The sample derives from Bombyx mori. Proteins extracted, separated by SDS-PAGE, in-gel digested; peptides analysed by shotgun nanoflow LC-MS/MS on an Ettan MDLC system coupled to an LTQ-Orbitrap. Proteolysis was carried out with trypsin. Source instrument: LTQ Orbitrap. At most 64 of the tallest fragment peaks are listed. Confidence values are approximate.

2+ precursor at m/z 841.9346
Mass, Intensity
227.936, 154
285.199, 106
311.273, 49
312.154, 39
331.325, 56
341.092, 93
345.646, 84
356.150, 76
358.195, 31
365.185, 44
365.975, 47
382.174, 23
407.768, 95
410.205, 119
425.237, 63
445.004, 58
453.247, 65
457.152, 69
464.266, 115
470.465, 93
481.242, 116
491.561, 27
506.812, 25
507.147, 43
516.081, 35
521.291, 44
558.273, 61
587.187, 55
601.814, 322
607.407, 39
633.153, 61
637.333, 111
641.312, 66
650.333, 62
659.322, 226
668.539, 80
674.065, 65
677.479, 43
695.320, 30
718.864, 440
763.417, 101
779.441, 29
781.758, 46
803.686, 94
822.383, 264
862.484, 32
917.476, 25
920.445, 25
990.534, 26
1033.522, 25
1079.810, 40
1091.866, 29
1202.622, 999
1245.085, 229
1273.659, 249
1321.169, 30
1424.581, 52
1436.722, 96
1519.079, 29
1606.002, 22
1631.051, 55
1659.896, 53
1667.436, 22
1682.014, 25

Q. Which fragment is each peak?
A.
- y5, 521.291
- y6 +E, 650.333
- y7 +I, 763.417
- y8 +V, 862.484
- y9 +Q, 990.534
- y11 +PD, 1202.622
- y11 2+, 601.814
- y12 +A, 1273.659
- y12 2+, 637.333
- y13 +Y, 1436.722
- y13 2+, 718.864
- b3 +FVY, 410.205
- b4 +A, 481.242
- b8, 920.445
- b9 +I, 1033.522
- a4, 453.247

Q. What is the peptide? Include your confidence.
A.
1. FVYAPDQVIESSVTK (0.99)